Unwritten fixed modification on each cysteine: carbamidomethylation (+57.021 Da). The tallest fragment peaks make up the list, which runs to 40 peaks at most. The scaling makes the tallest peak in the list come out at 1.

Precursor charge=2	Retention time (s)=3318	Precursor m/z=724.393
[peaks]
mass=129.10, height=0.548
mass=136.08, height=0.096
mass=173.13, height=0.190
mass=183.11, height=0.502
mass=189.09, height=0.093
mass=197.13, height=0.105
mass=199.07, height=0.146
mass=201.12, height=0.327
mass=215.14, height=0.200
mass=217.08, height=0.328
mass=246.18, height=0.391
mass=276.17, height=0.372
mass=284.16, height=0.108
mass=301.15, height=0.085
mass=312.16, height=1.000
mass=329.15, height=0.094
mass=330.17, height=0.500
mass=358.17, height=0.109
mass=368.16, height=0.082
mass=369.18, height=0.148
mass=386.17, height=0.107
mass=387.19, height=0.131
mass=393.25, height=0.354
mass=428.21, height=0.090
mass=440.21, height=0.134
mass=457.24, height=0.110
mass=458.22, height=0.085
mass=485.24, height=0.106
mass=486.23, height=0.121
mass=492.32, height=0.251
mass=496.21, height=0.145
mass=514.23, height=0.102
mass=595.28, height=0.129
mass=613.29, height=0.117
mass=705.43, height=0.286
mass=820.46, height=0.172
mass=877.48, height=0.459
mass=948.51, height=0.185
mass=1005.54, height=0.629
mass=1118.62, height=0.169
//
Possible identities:
- ISELGAGN[Deamidated]GGVVFKV: 99%
Mods: deamidation on N8
Elemental formula: C65H106N16O21
Monoisotopic mass: 1446.7718 Da
Share of listed intensity explained: 71%
Bond coverage: 10 of 14
Taxon: Homo sapiens
Measured neutral mass: 1446.771 Da
Order not shown by the fragments: I1-S2, G9-V11, K14-V15
Ions assigned:
y2: 246.18
y3: 393.25
y4: 492.32
y7: 705.43
y8: 820.46
y9: 877.48
y10: 948.51
y11: 1005.54
y12: 1118.62
b2: 201.12
b3: 330.17
b2-H2O: 183.11
b3-H2O: 312.16
a2: 173.13
internal SE-CO: 189.09
internal SE-H2O: 199.07
internal SE: 217.08
internal FK: 276.17
internal N[Deamidated]GGV: 329.15
internal SELG: 387.19

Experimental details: Sampled organism(s): Homo sapiens. Tandem mass spectra were obtained by HCD.